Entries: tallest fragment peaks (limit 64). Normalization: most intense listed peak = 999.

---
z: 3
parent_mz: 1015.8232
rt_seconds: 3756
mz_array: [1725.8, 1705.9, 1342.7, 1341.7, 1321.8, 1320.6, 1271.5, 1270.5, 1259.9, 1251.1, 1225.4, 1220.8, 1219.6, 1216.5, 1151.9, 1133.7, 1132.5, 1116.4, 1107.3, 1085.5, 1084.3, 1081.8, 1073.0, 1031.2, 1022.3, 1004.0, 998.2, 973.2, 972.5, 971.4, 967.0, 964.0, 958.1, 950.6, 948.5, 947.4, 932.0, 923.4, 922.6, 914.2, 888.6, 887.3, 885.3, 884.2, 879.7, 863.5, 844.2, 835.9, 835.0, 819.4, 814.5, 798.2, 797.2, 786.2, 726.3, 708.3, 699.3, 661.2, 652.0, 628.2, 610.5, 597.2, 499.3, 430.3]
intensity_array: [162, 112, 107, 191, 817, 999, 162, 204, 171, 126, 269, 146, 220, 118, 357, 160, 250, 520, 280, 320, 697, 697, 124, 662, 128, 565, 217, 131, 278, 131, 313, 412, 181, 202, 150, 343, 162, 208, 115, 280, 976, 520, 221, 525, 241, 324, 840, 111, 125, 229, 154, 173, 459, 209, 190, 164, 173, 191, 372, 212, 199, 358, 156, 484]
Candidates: {"[+229.1629]-GTTATSAQANSTPTSVASVVTSAES[+79.9663]PASR": "90%", "[+229.1629]-GTTATSAQANSTPTSVASVVTSAESPAS[+79.9663]R": "10%"}
These differ only in where the modification sits.
Elemental formula: C118[13C]4H207N35[15N]O52P
Monoisotopic mass: 3044.4502 Da
Matched intensity: 66%
Bonds covered: 15 of 28
Observed mass: 3044.448 Da
Stretches of unproven order: G1-A7, A9-N10, P13-V16, P26-R29
Assigned peaks for the first candidate:
y4	430.3
y5-98	499.3
y5	597.2
b11^2+	610.5
y6-98	628.2
y7-98	699.3
y6-18	708.3
y6	726.3
y8-98	786.2
y7	797.2
y7 iso1	798.2
y17-98^2+	814.5
b7	819.4
y17^2+	863.5
y8	884.2
y8 iso1	885.3
y9-98	887.3
b17^2+	888.6
y18^2+	914.2
b18^2+	932.0
b8	947.4
b8 iso1	948.5
b19-18^2+	972.5
b20^2+	1031.2
b21^2+	1081.8
y10	1084.3
b10	1132.5
b10 iso1	1133.7
b11	1219.6
b11 iso1	1220.8
b24^2+	1225.4
b25-98^2+	1259.9
y12	1270.5
y12 iso1	1271.5
b12	1320.6
b12 iso1	1321.8
y13	1341.7
y17	1725.8

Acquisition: The sample originates from Homo sapiens. Recorded for this sample: strain: HEK293T; material: cells; extract: phosphopeptide enrichment (Fe-NTA); fraction: 5. Protease used: trypsin. The peptide ions were fragmented by CID; the mass spectrometer was Orbitrap Fusion Lumos. MS2 resolution: low (0.5 m/z tolerance).